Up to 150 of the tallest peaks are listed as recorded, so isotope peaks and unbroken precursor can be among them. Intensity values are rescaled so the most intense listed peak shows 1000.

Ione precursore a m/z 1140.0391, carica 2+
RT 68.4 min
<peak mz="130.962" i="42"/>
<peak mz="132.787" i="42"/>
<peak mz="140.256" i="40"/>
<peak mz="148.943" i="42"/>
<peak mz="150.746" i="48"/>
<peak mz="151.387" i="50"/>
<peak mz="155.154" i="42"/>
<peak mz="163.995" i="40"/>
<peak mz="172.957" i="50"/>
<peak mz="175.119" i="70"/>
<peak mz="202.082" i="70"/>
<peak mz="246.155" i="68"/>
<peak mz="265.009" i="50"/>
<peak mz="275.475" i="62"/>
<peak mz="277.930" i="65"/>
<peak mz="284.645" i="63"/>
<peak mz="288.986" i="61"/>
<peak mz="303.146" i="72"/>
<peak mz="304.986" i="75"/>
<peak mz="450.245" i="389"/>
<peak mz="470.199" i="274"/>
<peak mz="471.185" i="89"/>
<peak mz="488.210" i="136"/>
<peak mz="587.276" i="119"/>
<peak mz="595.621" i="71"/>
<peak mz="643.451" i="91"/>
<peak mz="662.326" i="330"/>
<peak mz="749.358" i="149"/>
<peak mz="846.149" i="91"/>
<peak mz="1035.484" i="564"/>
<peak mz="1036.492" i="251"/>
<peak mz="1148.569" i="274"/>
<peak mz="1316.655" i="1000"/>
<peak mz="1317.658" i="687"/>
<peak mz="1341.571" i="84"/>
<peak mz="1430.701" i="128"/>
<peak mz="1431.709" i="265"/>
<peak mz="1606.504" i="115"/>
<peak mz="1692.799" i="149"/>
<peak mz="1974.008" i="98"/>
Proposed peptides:
1) SNSQAVDFNPALGGTASPDGFAR [0.99]
Modified residues: none; Monoisotopic mass: 2278.0614 Da; Precursor mass error: +1.0 ppm; Explained intensity: 74%; Cleavages seen: 12 of 22; Source protein: Uncharacterized protein (THSYN_08650, A0A2K8U610); Residues: 59-81; Observed mass: 2278.064 Da
Assigned peaks: [(175.119, "y1"), (246.155, "y2"), (450.245, "y4"), (662.326, "y6"), (749.358, "y7"), (1035.484, "y11"), (1148.569, "y12"), (1316.655, "y14"), (1430.701, "y15"), (1692.799, "y17"), (202.082, "b2"), (488.210, "b5"), (587.276, "b6"), (470.199, "b5-H2O"), (471.185, "b5-NH3"), (1036.492, "y11 isotope"), (1317.658, "y14 isotope")]

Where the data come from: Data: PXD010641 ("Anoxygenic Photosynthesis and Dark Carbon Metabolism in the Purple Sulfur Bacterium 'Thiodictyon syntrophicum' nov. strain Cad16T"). The biological source of the sample is Candidatus Thiodictyon syntrophicum str. Cad16. The sample: strain: Cad16T; genome: GCA_002813775.1; material: cells from in situ dialysis bag culture; medium: autotrophic Pfennig's medium II; setting: Lake Cadagno chemocline, in situ. Protein digestion was performed with trypsin. Acquisition details: instrument Q Exactive, fragmentation HCD.